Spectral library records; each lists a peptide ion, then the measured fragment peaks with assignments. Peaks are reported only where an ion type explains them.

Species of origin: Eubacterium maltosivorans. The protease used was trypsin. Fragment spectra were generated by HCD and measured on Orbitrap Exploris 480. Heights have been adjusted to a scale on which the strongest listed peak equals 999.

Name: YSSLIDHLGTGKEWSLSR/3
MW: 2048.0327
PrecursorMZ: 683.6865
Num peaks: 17
136.0755 999 imm(Y)
159.0923 83 imm(W)
223.1072 430 a2
251.1025 199 b2
320.1259 172 b3-H2O
338.1350 104 b3
648.3444 209 y5
678.0195 113 prec-NH3 3+
685.8598 418 y12 2+
743.3738 374 y13 2+
777.3956 253 y6
799.9177 306 y14 2+
899.9816 662 y16 2+
934.4862 167 y17-H2O 2+
943.4847 475 y17 2+
1120.5743 289 y10
1233.6541 134 y11
Est. probability: 99%

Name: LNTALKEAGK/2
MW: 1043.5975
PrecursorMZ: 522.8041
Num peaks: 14
129.1023 484 y1-H2O
228.1342 735 b2
311.1721 245 b3-H2O
329.1808 299 b3
400.2359 479 y8-H2O 2+
404.2170 306 y4
409.2407 592 y8 2+
457.2619 337 y9-H2O 2+
466.2623 865 y9 2+
513.7955 395 prec-H2O 2+
532.3130 361 y5
645.3928 524 y6
716.4305 620 y7
817.4773 999 y8
Est. probability: 99%